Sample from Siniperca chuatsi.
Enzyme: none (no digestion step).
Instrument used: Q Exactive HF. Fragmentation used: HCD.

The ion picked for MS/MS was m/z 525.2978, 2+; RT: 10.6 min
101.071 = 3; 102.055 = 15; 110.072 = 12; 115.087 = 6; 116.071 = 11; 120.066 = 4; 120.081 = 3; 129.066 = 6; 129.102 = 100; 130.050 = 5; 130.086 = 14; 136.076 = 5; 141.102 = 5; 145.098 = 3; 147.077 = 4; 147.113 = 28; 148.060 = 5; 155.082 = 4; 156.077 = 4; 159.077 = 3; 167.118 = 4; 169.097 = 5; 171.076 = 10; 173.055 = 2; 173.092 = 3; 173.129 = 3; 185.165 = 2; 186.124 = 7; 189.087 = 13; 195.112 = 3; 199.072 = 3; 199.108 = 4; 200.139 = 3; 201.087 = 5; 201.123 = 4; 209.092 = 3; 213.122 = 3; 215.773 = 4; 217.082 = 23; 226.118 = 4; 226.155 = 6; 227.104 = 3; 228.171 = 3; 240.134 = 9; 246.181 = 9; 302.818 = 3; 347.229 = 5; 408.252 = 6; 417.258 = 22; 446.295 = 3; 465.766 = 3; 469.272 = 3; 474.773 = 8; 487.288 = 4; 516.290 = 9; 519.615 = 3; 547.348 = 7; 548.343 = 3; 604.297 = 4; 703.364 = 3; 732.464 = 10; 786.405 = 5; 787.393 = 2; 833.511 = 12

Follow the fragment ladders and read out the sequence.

Precursor neutral mass is 1048.581 Da (m/z 525.2978, charge state 2+).

From a start of water plus a proton (19.018), the y ions read from the C-terminal end:
y1 147.113: +128.095 = K
y2 246.181: +99.068 = V
y3 347.229: +101.048 = T
y4 446.295: +99.066 = V
y5 547.348: +101.053 = T
y7 732.464: +185.116 = possibly G + K
y8 833.511: +101.047 = T
The gap from the last y ion to the whole peptide (MH+) is 216.08, which corresponds to possibly C + L/I, or D + T, or E + S

b ladder, starting at 1.007 for a proton, read from the N-terminus:
b2 217.082: +216.075 = possibly C + L/I, or D + T, or E + S
b? 604.297: +387.215 = residues not identified by this step
b? 703.364: +99.067 = V
Remaining mass between the last b ion and MH+ - H2O: 328.21 = residues not identified by this step

These singly charged ions give only part of the sequence: <216.075>T<185.116>TVTVK.

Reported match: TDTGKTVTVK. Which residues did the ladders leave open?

The gap of 216.075 is TD, calculated 216.075.
The gap of 185.116 is GK, calculated 185.116.
Whole peptide: calculated 1048.576 Da, measured 1048.581.

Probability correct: 0.99
Identified fragments: 129.102 (y1-H2O) | 147.113 (y1) | 217.082 (b2) | 417.258 (y8++) | 130.086 (y1-NH3) | 189.087 (a2) | 833.511 (y8) | 732.464 (y7) | 246.181 (y2) | 516.290 (precursor-H2O++) | 474.773 (y9++) | 547.348 (y5) | 408.252 (y8-H2O++) | 786.405 (b8-H2O) | 347.229 (y3) | 604.297 (b6) | 199.072 (b2-H2O) | 465.766 (y9-H2O++) | 703.364 (b7) | 228.171 (y2-H2O) | 446.295 (y4) | 787.393 (b8-NH3)